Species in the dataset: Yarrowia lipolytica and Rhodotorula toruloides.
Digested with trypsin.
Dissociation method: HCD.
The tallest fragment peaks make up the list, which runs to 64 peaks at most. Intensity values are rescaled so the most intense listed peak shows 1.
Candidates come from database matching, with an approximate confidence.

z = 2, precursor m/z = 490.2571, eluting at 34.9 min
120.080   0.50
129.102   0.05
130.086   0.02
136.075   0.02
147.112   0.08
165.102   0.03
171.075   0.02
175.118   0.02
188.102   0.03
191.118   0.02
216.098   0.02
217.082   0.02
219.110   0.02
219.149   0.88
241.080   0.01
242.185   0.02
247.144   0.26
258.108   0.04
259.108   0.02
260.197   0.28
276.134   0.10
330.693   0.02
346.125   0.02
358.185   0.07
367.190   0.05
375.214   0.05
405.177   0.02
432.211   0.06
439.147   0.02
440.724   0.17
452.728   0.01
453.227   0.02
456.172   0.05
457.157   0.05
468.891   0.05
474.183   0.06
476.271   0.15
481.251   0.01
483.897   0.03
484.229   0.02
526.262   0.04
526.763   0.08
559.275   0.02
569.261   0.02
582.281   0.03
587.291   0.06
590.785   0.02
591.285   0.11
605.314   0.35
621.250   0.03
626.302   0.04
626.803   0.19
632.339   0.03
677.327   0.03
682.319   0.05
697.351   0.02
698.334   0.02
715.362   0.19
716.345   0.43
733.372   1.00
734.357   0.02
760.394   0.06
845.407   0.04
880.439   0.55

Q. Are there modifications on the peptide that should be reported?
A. No, none to report.

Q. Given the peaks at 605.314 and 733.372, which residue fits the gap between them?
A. The residue mass of glutamine (Q) is 128.059, which matches the gap of 128.058.

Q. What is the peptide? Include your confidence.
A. VFQETDLK - 99%

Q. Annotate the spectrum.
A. y1 (147.11), y2 (260.20), y4 (476.27), y5 (605.31), y6 (733.37), y6²⁺ (367.19), y7 (880.44), y7²⁺ (440.72), b2 (247.14), y1-H2O (129.10), y1-NH3 (130.09), y2-H2O (242.19), y6-H2O (715.36), y6-NH3 (716.35), y6-H2O²⁺ (358.19), y7-NH3²⁺ (432.21), a2 (219.15), parent-H2O²⁺ (481.25), internal TD (217.08), internal QE (258.11), internal FQ (276.13), internal ETD (346.13), internal FQE (405.18), internal QETD (474.18), immonium F (120.08)